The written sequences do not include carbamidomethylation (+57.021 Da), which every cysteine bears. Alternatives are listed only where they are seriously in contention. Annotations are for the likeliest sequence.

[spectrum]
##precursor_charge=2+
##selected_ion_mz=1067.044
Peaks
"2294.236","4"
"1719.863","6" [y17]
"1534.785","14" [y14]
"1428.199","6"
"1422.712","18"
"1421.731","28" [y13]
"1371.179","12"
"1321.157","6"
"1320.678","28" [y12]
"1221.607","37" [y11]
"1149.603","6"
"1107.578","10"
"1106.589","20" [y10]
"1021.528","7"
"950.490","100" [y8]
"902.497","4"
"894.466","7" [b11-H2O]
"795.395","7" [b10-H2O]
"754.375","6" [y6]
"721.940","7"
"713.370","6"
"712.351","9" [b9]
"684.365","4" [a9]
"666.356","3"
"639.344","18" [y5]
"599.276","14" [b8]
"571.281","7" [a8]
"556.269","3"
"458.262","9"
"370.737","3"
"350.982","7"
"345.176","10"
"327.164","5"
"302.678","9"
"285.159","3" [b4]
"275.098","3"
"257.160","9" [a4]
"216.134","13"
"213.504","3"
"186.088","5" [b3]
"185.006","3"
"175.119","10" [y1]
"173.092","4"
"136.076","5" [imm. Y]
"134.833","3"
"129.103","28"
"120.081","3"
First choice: AGGVEGGALTVDGVPVDSYLTR, 0.99
Mods: none
Theoretical neutral mass: 2132.0750 Da
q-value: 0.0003
Protein: V-type proton ATPase subunit C (VatpC, C6ZDC2)
Protein positions: 90-111

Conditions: The sample was prepared from Brachypodium distachyon. Conditions of this sample: material: leaf; health: healthy; extract: co-immunoprecipitation eluate, in-gel trypsin digest. Proteins were subjected to digestion with trypsin. Instrument | Q Exactive HF. Processing: isotope clusters collapsed and converted to charge 1; other peaks left as measured.